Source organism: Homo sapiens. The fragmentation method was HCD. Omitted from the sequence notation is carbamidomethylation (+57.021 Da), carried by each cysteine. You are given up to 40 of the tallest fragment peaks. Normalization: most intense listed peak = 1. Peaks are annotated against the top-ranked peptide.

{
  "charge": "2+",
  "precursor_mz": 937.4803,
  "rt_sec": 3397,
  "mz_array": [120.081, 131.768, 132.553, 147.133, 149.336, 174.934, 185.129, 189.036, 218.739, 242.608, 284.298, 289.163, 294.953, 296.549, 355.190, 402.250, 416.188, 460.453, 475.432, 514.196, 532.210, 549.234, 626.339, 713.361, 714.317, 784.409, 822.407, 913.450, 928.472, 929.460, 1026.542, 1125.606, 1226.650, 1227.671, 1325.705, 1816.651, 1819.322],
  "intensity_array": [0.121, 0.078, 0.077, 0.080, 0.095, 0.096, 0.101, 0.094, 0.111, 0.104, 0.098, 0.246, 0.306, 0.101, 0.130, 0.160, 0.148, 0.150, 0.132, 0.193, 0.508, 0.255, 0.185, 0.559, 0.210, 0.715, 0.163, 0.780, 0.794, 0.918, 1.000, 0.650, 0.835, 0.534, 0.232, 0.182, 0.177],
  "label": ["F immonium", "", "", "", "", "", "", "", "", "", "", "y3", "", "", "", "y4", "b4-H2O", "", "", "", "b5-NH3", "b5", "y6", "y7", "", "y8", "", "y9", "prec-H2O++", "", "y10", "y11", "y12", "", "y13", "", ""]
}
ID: QGFTDVTVLEASSHIGGR 0.99
Modified residues: none
Elemental formula: C80H128N24O28
Bonds covered: 10 of 17
Protein match: Spermine oxidase (SMOX, Q9NWM0)